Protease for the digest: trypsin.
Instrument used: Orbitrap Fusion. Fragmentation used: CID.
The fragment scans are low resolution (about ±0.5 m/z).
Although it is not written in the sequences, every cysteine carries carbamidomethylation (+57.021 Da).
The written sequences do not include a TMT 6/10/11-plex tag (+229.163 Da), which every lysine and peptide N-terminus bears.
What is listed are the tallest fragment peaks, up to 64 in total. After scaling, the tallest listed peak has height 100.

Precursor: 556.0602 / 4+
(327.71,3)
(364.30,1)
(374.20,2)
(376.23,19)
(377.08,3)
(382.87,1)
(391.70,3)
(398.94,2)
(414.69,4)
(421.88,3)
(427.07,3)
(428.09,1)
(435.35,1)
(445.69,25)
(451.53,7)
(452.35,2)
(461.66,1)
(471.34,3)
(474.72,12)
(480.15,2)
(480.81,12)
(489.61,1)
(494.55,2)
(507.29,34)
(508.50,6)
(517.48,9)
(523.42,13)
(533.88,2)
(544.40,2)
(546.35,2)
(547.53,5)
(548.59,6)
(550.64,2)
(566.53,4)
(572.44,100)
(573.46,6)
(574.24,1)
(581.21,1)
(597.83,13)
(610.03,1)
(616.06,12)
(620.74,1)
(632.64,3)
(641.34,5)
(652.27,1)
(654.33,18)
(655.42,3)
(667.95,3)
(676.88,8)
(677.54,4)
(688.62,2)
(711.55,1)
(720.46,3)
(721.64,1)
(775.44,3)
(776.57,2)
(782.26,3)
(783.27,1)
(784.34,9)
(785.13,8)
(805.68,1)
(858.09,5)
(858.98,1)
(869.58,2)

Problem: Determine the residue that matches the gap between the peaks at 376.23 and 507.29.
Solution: A difference of 131.06 is observed; it matches methionine (M), residue mass 131.04.

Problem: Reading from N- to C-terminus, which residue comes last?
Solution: The residue is lysine (K).

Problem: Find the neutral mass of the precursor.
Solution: It comes to 2220.212 Da, via (m/z − 1.00728) × 4.

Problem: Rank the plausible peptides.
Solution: GAHVYAPGIVSASQFMK (prob. 99%)

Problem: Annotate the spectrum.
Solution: y1 (376.23); y1 isotope (377.08); y2 (507.29); b10++ (597.83); b11++ (641.34); y3 (654.33); y3 isotope (655.42); b12++ (676.88); b13++ (720.46); y4 (782.26); y4 isotope (783.27); b14++ (784.34); b15++ (858.09)

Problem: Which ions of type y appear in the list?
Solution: y1, y2, y3 and y4.